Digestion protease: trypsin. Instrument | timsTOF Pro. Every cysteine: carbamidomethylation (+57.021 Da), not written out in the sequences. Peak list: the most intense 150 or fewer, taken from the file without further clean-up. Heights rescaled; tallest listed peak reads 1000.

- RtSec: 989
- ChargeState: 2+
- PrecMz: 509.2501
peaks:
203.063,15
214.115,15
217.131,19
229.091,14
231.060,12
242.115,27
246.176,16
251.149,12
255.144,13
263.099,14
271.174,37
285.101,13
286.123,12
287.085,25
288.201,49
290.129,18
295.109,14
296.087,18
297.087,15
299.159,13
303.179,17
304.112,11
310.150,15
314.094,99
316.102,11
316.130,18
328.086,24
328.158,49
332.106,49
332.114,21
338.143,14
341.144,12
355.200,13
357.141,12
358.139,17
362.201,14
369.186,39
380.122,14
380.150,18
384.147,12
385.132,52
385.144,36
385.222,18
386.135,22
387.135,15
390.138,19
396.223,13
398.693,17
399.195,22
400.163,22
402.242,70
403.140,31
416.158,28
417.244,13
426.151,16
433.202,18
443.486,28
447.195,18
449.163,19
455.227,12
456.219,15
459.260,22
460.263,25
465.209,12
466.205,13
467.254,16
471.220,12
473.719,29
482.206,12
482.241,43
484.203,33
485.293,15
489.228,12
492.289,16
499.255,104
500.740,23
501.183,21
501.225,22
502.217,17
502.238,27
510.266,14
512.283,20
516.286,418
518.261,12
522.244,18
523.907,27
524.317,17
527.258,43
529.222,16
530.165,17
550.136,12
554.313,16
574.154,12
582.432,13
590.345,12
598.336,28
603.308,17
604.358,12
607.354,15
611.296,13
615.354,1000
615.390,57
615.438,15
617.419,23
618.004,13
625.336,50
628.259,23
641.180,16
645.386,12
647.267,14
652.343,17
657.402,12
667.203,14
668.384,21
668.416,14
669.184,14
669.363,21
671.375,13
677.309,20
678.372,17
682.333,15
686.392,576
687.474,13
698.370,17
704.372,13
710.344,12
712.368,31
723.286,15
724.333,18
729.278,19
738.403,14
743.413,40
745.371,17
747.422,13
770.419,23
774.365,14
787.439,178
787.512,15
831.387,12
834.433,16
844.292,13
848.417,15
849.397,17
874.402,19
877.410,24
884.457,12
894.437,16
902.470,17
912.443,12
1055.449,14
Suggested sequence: DDTAVNNIR (99%)
Mods: none
Precursor error: -3.0 ppm
Share of listed intensity explained: 58%
Backbone bonds with an ion: 7 of 8
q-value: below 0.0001
Ion assignments:
615.354  y5
686.392  y6
516.286  y4
787.439  y7
499.255  y4-NH3
314.094  b3-H2O
402.242  y3
385.132  b4-H2O
288.201  y2
328.158  internal-VNN
332.106  b3
271.174  y2-NH3
484.203  b5-H2O
403.140  b4
598.336  y5-NH3
770.419  y7-NH3
500.740  precursor-NH3 2+
386.135  b4-H2O isotope
399.195  internal-AVNN
669.363  y6-NH3
385.222  y3-NH3
502.217  b5
902.470  y8
203.063  a2
229.091  internal-NN
231.060  b2
884.457  y8-H2O
304.112  a3